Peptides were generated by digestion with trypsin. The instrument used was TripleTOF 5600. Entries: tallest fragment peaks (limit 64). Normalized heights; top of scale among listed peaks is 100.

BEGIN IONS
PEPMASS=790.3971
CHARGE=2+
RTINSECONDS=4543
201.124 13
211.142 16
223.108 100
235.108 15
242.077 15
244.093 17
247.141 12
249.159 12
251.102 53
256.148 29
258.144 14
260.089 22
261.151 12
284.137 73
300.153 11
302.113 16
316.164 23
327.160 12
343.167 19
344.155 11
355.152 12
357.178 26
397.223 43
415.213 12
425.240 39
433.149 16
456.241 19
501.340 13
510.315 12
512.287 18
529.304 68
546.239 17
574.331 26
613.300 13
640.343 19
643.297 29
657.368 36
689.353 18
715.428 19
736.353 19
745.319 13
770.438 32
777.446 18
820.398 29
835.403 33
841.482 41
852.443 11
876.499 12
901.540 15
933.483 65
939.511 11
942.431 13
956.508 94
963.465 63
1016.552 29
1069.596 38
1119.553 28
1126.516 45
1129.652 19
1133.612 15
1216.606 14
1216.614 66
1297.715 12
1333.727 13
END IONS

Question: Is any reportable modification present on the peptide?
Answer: No reportable modification.

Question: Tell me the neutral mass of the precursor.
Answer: Multiplying (m/z − 1.00728) by 2 gives a neutral mass of 1578.780 Da.

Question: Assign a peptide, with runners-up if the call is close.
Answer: SYLPWLMDWLQK
Est. probability: 0.99
Lower-ranked matches: n/a

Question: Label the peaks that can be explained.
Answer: 223.11 is a2; 251.10 is b2; 258.14 is y2-NH3; 397.22 is int. LPW; 433.15 is int. MDW; 546.24 is int. WLMD; 574.33 is y4; 689.35 is y5; 820.40 is y6; 933.48 is y7; 1119.55 is y8; 1216.61 is y9